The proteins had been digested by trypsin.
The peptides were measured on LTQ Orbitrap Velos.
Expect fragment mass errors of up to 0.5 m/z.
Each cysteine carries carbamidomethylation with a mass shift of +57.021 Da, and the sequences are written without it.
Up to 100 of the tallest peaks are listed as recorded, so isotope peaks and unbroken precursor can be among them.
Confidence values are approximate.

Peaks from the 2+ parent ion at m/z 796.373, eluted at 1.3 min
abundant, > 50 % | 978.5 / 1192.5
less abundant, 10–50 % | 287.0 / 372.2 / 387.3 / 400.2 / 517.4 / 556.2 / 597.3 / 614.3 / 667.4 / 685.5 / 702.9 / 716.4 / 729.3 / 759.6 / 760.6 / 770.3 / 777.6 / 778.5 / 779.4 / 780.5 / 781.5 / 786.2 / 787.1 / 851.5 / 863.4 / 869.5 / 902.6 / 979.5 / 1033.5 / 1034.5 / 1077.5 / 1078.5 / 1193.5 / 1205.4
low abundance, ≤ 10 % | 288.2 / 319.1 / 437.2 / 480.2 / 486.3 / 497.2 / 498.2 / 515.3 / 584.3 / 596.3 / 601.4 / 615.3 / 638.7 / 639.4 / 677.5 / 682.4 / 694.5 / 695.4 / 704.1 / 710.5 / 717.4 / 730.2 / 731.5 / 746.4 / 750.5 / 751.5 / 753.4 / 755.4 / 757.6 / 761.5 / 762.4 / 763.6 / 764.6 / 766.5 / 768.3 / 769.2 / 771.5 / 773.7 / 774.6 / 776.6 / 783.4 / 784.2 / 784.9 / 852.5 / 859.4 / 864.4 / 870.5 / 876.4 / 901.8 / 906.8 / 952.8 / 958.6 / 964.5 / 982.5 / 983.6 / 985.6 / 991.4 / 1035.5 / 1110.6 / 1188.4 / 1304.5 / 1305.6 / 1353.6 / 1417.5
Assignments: 288.2 (y2); 387.3 (y3); 486.3 (y4); 601.4 (y5); 716.4 (y6); 863.4 (y7); 978.5 (y8); 1077.5 (y9); 1192.5 (y10); 1305.6 (y11); 710.5 (y12^2+); 287.0 (b3); 400.2 (b4); 515.3 (b5); 614.3 (b6); 729.3 (b7); 876.4 (b8); 991.4 (b9); 1205.4 (b11); 1304.5 (b12); 584.3 (y5-NH3); 497.2 (b5-H2O); 498.2 (b5-NH3); 596.3 (b6-H2O); 597.3 (b6-NH3); 859.4 (b8-NH3); 1188.4 (b11-NH3); 372.2 (a4); 615.3 (b6 13C); 717.4 (y6 13C); 730.2 (b7 13C); 864.4 (y7 13C); 979.5 (y8 13C); 1078.5 (y9 13C); 1193.5 (y10 13C)
Proposed peptides:
- DGNIDVDFDDVVIR: probable
Modified residues: none | Molecular formula: C68H106N18O26 | Matched intensity: 46% | Bond coverage: 11 of 13 | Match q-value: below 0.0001